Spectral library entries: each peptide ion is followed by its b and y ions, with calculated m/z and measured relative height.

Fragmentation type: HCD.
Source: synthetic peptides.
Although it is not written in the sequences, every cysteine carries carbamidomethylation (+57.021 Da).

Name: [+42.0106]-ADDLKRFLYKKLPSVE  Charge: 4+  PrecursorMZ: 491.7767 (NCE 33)
148.060(999) "y1+" | 229.082(90) "b2+" | 247.129(110) "y2+" | 344.109(100) "b3+" | 371.198(20) "b6++" | 431.214(50) "y4+" | 444.732(20) "b7++" | 457.193(20) "b4+" |
474.270(30) "b11+++" | 501.274(20) "b8++" | 511.964(50) "b12+++" | 540.999(30) "y13+++" | 544.315(50) "b13+++" | 573.326(240) "b14+++" | 579.342(20) "y14+++" | 606.349(110) "b15+++" |
612.355(20) "y10++" | 617.684(140) "y15+++" | 646.854(90) "b10++" | 690.406(20) "y11++" | 710.901(160) "b11++" | 767.443(160) "b12++" | 800.488(20) "y7+" | 815.969(30) "b13++" |
859.485(30) "b14++" | 1001.541(30) "b8+" | 1164.605(30) "b9+" | 1292.700(30) "b10+"

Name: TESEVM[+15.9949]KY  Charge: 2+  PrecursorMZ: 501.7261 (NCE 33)
182.081(140) "y1+" | 231.098(999) "b2+" | 310.176(519) "y2+" | 318.130(80) "b3+" | 386.681(20) "y6++" | 447.172(40) "b4+" | 457.212(490) "y3+" | 546.241(20) "b5+" |
556.280(310) "y4+" | 685.323(130) "y5+" | 772.355(909) "y6+" | 901.397(90) "y7+"

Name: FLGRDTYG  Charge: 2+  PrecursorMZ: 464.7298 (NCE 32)
239.103(60) "y2+" | 261.160(40) "b2+" | 391.196(10) "y7++" | 589.309(40) "b5+" | 611.278(20) "y5+" | 668.300(999) "y6+" | 690.357(150) "b6+" | 781.384(370) "y7+"

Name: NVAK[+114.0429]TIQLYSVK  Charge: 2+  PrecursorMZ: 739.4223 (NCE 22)
147.113(80) "y1+" | 214.119(220) "b2+" | 246.181(40) "y2+" | 285.156(140) "b3+" | 333.213(190) "y3+" | 496.277(130) "y4+" | 527.294(200) "b4+" | 597.348(140) "y9++" |
609.361(100) "y5+" | 628.341(70) "b5+" | 632.867(999) "y10++" | 682.401(360) "y11++" | 737.419(170) "y6+" | 741.425(60) "b6+" | 850.503(160) "y7+" | 869.484(40) "b7+" |
951.551(500) "y8+" | 982.568(70) "b8+" | 1145.631(140) "b9+" | 1193.689(250) "y9+" | 1232.663(20) "b10+" | 1264.726(400) "y10+" | 1331.732(60) "b11+"

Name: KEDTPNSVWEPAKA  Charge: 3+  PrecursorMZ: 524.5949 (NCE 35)
187.090(30) "b3++" | 193.624(20) "y4++" | 218.150(240) "y2+" | 258.145(20) "b2+" | 289.187(70) "y3+" | 343.161(50) "b6++" | 351.184(50) "y6++" | 373.172(40) "b3+" |
386.240(999) "y4+" | 386.677(150) "b7++" | 474.219(200) "b4+" | 515.282(120) "y5+" | 529.251(20) "b9++" | 571.272(40) "b5+" | 685.315(160) "b6+" | 701.362(380) "y6+" |
772.347(220) "b7+" | 800.430(20) "y7+" | 871.416(100) "b8+" | 887.462(20) "y8+" | 1057.495(10) "b9+"

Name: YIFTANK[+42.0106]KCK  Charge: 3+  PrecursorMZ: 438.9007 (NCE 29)
147.113(290) "y1+" | 277.155(70) "b2+" | 307.143(160) "y2+" | 360.197(100) "y5++" | 395.716(290) "y6++" | 435.238(100) "y3+" | 446.239(589) "y7++" | 519.774(999) "y8++" |
576.316(140) "y9++" | 605.344(110) "y4+" | 719.387(210) "y5+" | 790.424(470) "y6+" | 891.472(220) "y7+"

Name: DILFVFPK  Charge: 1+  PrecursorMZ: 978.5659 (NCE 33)
147.113(120) "y1+" | 229.118(310) "b2+" | 244.166(609) "y2+" | 342.202(999) "b3+" | 391.234(559) "y3+" | 489.271(879) "b4+" | 490.302(120) "y4+" | 588.339(330) "b5+" |
637.371(100) "y5+" | 735.408(50) "b6+" | 750.455(50) "y6+"

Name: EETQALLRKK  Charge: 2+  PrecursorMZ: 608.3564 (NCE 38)
147.113(410) "y1+" | 259.092(310) "b2+" | 275.208(80) "y2+" | 431.309(200) "y3+" | 544.393(260) "y4+" | 657.477(569) "y5+" | 728.514(999) "y6+" | 856.573(450) "y7+" |
957.620(539) "y8+"

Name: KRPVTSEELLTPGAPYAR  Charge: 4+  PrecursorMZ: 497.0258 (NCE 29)
175.119(120) "y1+" | 246.156(40) "y2+" | 253.640(470) "y4++" | 285.203(20) "b2+" | 289.158(20) "y5++" | 366.195(999) "y7++" | 399.727(30) "b7++" | 409.219(140) "y3+" |
416.719(90) "y8++" | 418.907(80) "b11+++" | 464.248(300) "b8++" | 481.325(20) "b4+" | 506.272(919) "y4+" | 520.790(709) "b9++" | 526.295(20) "b15+++" | 577.332(509) "b10++" |
582.372(30) "b5+" | 619.667(80) "y17+++" | 627.856(330) "b11++" | 634.331(400) "y6+" | 704.893(110) "b13++" | 731.383(729) "y7+" | 740.412(30) "b14++" | 832.431(30) "y8+" |
927.489(100) "b8+" | 1040.573(110) "b9+" | 1153.658(30) "b10+" | 1254.705(20) "b11+"

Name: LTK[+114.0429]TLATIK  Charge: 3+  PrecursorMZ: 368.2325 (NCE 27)
147.113(420) "y1+" | 181.126(20) "y3++" | 215.139(260) "b2+" | 216.644(30) "y4++" | 260.197(280) "y2+" | 273.186(20) "y5++" | 279.666(20) "b4++" | 361.245(410) "y3+" |
422.250(20) "b7++" | 432.282(999) "y4+" | 444.779(160) "y7++" | 457.277(70) "b3+" | 495.303(200) "y8++" | 545.366(310) "y5+" | 558.325(120) "b4+" | 646.413(500) "y6+" |
671.409(30) "b5+" | 742.446(20) "b6+" | 888.551(10) "y7+"

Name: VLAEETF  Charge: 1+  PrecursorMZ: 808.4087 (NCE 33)
166.086(390) "y1+" | 213.160(999) "b2+" | 267.134(639) "y2+" | 284.197(689) "b3+" | 396.177(70) "y3+" | 413.239(340) "b4+" | 525.219(40) "y4+" | 542.282(90) "b5+" |
596.256(30) "y5+" | 643.330(40) "b6+"

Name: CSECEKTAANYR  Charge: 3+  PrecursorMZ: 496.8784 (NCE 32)
175.119(160) "y1+" | 248.070(180) "b2+" | 262.135(30) "y4++" | 297.653(40) "y5++" | 338.182(140) "y2+" | 348.177(30) "y6++" | 377.113(190) "b3+" | 397.644(10) "b6++" |
412.225(140) "y7++" | 448.168(40) "b7++" | 452.225(430) "y3+" | 476.746(60) "y8++" | 483.686(10) "b8++" | 523.262(939) "y4+" | 537.143(60) "b4+" | 556.761(559) "y9++" |
594.299(939) "y5+" | 621.283(460) "y10++" | 664.799(889) "y11++" | 666.186(50) "b5+" | 695.347(999) "y6+" | 794.281(30) "b6+" | 823.442(230) "y7+" | 895.328(20) "b7+" |
952.485(110) "y8+" | 1112.515(40) "y9+"

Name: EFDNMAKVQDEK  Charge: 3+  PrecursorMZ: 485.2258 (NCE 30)
147.113(230) "y1+" | 276.155(529) "y2+" | 277.118(30) "b2+" | 309.658(30) "y5++" | 373.706(60) "y6++" | 391.182(380) "y3+" | 392.145(50) "b3+" | 409.224(60) "y7++" |
474.745(70) "y8++" | 519.241(599) "y4+" | 531.766(120) "y9++" | 589.280(80) "y10++" | 618.309(999) "y5+" | 746.404(30) "y6+" | 836.361(20) "b7+"

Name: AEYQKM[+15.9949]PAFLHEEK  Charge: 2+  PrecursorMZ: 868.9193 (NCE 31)
201.087(160) "b2+" | 276.155(120) "y2+" | 364.150(120) "b3+" | 405.198(130) "y3+" | 492.209(150) "b4+" | 542.257(270) "y4+" | 620.304(120) "b5+" | 655.341(90) "y5+" |
687.348(90) "y11++" | 731.345(120) "b12++" | 767.339(190) "b6+" | 768.879(270) "y12++" | 795.867(110) "b13++" | 802.409(130) "y6+" | 970.499(999) "y8+" | 1117.535(330) "y9+" |
1245.630(170) "y10+"